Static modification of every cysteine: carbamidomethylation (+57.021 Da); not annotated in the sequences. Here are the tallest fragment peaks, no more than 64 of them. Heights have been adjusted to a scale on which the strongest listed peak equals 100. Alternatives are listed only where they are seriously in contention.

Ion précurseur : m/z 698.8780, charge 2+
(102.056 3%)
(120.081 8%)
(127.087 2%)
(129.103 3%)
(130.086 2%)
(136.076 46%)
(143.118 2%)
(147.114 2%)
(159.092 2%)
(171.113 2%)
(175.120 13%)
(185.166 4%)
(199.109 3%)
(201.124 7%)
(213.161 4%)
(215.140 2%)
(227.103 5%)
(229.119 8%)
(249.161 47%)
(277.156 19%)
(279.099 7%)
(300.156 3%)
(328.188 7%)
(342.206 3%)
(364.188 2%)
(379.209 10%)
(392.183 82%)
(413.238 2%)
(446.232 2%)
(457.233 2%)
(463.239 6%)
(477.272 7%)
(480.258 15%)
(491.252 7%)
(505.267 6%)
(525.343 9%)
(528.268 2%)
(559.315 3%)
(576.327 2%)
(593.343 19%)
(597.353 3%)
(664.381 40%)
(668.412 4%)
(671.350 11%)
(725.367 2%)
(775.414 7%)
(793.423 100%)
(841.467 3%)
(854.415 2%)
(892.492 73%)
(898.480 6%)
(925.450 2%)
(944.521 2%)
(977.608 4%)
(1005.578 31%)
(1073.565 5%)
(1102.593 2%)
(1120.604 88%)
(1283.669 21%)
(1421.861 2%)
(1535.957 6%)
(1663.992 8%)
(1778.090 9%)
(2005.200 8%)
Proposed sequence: IYDLVEAITGFR [99%]
Modified residues: none | Chemical formula: C65H101N15O19 | Precursor mass error: +1.2 ppm | Matched intensity: 85% | Bonds covered: 10 of 11 | Residues whose order the peaks leave open: G10-F11
Peak assignments: Imm-E 102.056 | Imm-F 120.081 | Imm-Y 136.076 | y1 175.120 | int(LV-CO) 185.166 | int(DL-CO) 201.124 | int(LV) 213.161 | int(IT) 215.140 | int(DL) 229.119 | a2 249.161 | b2 277.156 | int(YD) 279.099 | int(VEA) 300.156 | int(DLV) 328.188 | int(LVE) 342.206 | a3 364.188 | y3 379.209 | b3 392.183 | int(LVEA) 413.238 | int(DLVE) 457.233 | a4 477.272 | y4 480.258 | int(YDLV) 491.252 | b4 505.267 | y5 593.343 | y6 664.381 | y7-H2O 775.414 | y7 793.423 | y8 892.492 | y9 1005.578 | y10-H2O 1102.593 | y10 1120.604 | y11 1283.669

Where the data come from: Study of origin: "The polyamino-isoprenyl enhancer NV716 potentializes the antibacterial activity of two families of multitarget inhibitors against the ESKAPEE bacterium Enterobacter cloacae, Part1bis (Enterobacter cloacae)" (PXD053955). The sample is from Enterobacter cloacae. The sample: strain: ATCC 23355; material: cell lysate; extract: streptavidin enrichment of click-labelled proteins. Peptides were generated by digestion with trypsin. Data acquired on Q Exactive Plus. These are deconvoluted peaks, so an ion of higher charge, the precursor included, can appear at its 1+ m/z.